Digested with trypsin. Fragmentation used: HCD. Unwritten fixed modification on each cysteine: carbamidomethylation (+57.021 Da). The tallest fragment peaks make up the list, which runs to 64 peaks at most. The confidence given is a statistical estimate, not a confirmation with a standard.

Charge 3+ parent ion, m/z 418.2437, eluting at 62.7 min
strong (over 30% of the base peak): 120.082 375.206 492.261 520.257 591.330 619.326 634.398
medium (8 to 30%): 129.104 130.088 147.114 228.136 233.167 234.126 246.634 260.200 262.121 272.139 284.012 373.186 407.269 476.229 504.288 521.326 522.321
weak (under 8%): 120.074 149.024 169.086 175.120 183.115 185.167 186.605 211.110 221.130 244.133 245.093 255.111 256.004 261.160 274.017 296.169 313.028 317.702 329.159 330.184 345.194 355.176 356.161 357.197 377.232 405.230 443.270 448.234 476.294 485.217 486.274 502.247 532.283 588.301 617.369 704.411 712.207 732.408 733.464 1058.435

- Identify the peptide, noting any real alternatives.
  N(+0.98)RTFVLNFIK [secure]

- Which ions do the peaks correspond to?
  147.114,y1
260.200,y2
407.269,y3
261.160,y4^2+
634.398,y5
317.702,y5^2+
733.464,y6
272.139,b2
373.186,b3
520.257,b4
619.326,b5
732.408,b6
129.104,y1-H2O
130.088,y1-NH3
504.288,y4-NH3
617.369,y5-NH3
255.111,b2-NH3
355.176,b3-H2O
356.161,b3-NH3
502.247,b4-H2O
345.194,a3
492.261,a4
591.330,a5
704.411,a6
228.136,LN internal
234.126,NF-CO internal
262.121,NF internal
375.206,LNF internal
405.230,RTF internal
120.082,imm F

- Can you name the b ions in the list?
  b2, b3, b4, b5 and b6.

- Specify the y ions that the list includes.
  y1, y2, y3, y4, y5 and y6.

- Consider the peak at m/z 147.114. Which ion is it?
  The ion y1 accounts for m/z 147.114: the last residue (K), charge 1+.